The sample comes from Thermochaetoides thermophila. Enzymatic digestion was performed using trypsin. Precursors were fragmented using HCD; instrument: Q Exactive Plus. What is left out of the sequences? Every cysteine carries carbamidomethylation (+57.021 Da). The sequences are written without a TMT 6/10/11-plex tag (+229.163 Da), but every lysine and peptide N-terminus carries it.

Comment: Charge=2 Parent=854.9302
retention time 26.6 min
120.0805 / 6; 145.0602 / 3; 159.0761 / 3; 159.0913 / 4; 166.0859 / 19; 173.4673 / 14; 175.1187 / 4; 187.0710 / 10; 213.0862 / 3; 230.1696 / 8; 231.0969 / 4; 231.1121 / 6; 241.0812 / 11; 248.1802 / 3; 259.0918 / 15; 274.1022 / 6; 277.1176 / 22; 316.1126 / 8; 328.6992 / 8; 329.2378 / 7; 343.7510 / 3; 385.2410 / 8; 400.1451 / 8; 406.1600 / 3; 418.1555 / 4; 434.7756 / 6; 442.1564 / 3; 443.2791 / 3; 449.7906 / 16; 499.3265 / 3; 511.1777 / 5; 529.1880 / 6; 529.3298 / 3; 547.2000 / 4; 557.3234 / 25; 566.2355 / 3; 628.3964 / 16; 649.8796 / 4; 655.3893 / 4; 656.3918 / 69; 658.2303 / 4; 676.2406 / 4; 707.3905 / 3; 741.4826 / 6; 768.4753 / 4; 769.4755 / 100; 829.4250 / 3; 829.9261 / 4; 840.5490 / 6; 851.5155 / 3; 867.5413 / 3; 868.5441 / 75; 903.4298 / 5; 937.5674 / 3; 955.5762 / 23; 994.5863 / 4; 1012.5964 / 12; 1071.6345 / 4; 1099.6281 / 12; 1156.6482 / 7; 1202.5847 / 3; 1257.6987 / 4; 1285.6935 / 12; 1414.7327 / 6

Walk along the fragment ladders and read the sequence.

Since the precursor at m/z 854.9302 has charge 2+, its neutral mass is 1707.846 Da.

b series, reading in from the N-terminus, initial value a proton (1.007):
b1 329.2378: +328.2305 = V with the terminal +229.16
b2 443.2791: +114.0413 = N
b3 557.3234: +114.0443 = N
b4 656.3918: +99.0684 = V
b5 769.4755: +113.0837 = L/I
b6 868.5441: +99.0686 = V
b7 955.5762: +87.0321 = S
b8 1012.5964: +57.0202 = G
b9 1099.6281: +87.0317 = S
b10 1156.6482: +57.0201 = G
b11 1285.6935: +129.0453 = E
b12 1414.7327: +129.0392 = E
Delta (MH+ - H2O - last b): 276.11 = maybe E + F; order not shown

Together the steps give VNNVLVSGSGEE(276.11 Da), with each open stretch written as its mass. L = Leu or Ile.

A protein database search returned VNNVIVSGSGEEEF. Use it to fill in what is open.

EF weighs 276.111, for the gap of 276.11.
The peptide's calculated mass is 1707.852 Da.

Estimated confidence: almost certain, 99%
Identified fragments: 166.0859 is y1; 329.2378 is b1; 443.2791 is b2; 557.3234 is b3; 656.3918 is b4; 769.4755 is b5; 868.5441 is b6; 955.5762 is b7; 1012.5964 is b8; 1099.6281 is b9; 1156.6482 is b10; 1285.6935 is b11; 1414.7327 is b12; 277.1176 is y2-H2O; 406.1600 is y3-H2O; 851.5155 is b6-NH3; 937.5674 is b7-H2O; 994.5863 is b8-H2O; 529.3298 is a3; 628.3964 is a4; 741.4826 is a5; 840.5490 is a6; 1071.6345 is a9; 1257.6987 is a11; 145.0602 is internal SG; 159.0761 is internal GE-CO; 187.0710 is internal GE; 231.0969 is internal EE-CO; 241.0812 is internal EE-H2O; 259.0918 is internal EE; 274.1022 is internal SGE; 316.1126 is internal GEE; 120.0805 is imm F; 230.1696 is whole tag